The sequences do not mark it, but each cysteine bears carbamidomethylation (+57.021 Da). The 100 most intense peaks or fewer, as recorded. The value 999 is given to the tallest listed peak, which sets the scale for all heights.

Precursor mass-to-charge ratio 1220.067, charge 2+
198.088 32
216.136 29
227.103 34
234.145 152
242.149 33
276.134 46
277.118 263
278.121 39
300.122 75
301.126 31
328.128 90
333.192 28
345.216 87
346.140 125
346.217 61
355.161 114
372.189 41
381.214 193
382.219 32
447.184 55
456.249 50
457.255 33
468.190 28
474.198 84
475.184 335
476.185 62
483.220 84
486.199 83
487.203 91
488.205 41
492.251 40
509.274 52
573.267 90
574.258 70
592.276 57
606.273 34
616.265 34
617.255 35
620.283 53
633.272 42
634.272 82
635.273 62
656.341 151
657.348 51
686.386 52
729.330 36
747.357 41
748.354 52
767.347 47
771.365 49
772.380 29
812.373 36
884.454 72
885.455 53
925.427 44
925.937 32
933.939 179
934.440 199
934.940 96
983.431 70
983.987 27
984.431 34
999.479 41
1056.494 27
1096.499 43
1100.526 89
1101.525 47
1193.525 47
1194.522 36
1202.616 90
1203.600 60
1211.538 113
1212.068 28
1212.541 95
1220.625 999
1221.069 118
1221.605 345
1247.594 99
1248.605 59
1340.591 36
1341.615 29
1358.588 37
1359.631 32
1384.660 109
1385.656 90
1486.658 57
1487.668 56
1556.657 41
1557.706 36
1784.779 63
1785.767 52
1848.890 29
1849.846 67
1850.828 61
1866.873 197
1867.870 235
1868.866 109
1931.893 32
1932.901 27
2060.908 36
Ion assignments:
234.145	y2
381.214	y3
509.274	y4
656.341	y5
771.365	y6
884.454	y7
999.479	y8
1100.526	y9
1247.594	y10
1384.660	y11
1866.873	y15
933.939	y15++
474.198	b4
573.267	b5
216.136	y2-H2O
492.251	y4-NH3
748.354	y12-NH3++
812.373	y13-NH3++
1849.846	y15-NH3
925.427	y15-NH3++
198.088	b2-H2O
346.140	b3-NH3
355.161	PEQ internal
483.220	PEQQ internal
620.283	PEQQH internal
767.347	PEQQHF internal
382.219	y3 isotope
657.348	y5 isotope
885.455	y7 isotope
925.937	y15-NH3++ isotope
934.440	y15++ isotope
934.940	y15++ 2nd isotope
1101.525	y9 isotope
1248.605	y10 isotope
1385.656	y11 isotope
1867.870	y15 isotope
1868.866	y15 2nd isotope
Peptide candidates:
1. QSFE(-18.01)VPEQQHFTDLDFQFSK	low, 40%
2. QS(-18.01)FEVPEQQHFTDLDFQFSK	very low, 35%
Positional isomers that this scan does not fully resolve.
Observed mass: 2438.119 Da

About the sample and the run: In terms of species, the sample is from Bombyx mori. Recorded for this sample: material: whole animal; time: egg, freshly laid (white); stage: egg. Proteins were digested with trypsin. Instrument: Orbitrap Exploris 480, HCD.